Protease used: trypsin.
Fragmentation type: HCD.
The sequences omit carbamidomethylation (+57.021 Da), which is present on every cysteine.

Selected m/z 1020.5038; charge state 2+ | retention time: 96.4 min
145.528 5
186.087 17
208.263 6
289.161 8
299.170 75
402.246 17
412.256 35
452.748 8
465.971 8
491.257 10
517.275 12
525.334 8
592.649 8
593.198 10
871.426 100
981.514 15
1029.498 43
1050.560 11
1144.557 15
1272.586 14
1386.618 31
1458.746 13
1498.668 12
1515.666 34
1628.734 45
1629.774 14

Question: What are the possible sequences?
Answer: ANLLLEDQNGTPQEDINR (99%)

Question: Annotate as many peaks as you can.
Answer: 871.426: y7, 299.170: b3, 1628.734: y14, 1029.498: y9, 412.256: b4, 1515.666: y13, 1386.618: y12, 402.246: y3, 186.087: b2, 517.275: y4, 289.161: y2, 525.334: b5

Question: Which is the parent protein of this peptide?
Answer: Arginine--tRNA ligase (argS, Q6MLI2, Bdellovibrio bacteriovorus), residues 202 to 219.

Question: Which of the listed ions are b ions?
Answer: b2, b3, b4 and b5.

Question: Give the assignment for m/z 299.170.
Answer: mz=299.170; ion=b3; description=the first 3 residues (ANL), charge 1+